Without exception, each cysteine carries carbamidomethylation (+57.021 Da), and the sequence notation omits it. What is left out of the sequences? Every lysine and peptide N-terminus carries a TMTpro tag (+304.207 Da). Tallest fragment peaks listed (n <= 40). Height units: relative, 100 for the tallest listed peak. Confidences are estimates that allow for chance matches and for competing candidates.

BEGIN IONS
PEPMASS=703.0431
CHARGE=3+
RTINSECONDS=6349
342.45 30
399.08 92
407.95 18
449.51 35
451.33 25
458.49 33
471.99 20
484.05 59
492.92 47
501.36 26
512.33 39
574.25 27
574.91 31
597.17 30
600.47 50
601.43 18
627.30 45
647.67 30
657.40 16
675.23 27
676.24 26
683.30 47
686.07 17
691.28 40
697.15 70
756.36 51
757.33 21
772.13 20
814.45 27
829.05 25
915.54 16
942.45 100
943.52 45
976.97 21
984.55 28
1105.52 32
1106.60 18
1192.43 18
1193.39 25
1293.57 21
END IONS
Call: PVVTLTSYWEDISHR (prob. 0.99)
Explained intensity: 68%
Cleavages seen: 10 of 14
Identified fragments:
399.08 y3
407.95 b5(2+)
458.49 b6(2+)
471.99 y7(2+)
492.92 b7-H2O(2+)
501.36 b2
512.33 y4
574.25 b8-H2O(2+)
597.17 y9(2+)
600.47 b3
601.43 b3+i
627.30 y5
647.67 y10(2+)
697.15 prec-H2O(3+)
756.36 y6
757.33 y6+i
814.45 b5
915.54 b6
942.45 y7
943.52 y7+i
984.55 b7-H2O
1105.52 y8
1106.60 y8+i
1192.43 y9
1293.57 y10

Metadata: Sample organism: Homo sapiens. The study maps ERK-dependent protein and phosphosite changes in KRAS mutant pancreatic cancer cell lines treated with the selective ERK1/2 inhibitor SCH772984 or DMSO for 1 and 24 h. Each cell line forms one TMTpro 16-plex set (quadruplicates per condition and time), fractionated by high-pH reversed phase and analysed for global proteome and Fe-NTA/TiO2-enriched phosphoproteome. Recorded for this sample: material: cultured cells; health: pancreatic ductal adenocarcinoma (KRAS mutant); extract: total peptides (global proteome); multiplexed conditions: SCH772984 1 uM vs vehicle (DMSO), 1 h and 24 h; fraction: 15. Digested with trypsin. Instrument: Orbitrap Fusion Lumos (fragmentation by CID). Fragments were measured at unit resolution, so match them within 0.5 m/z.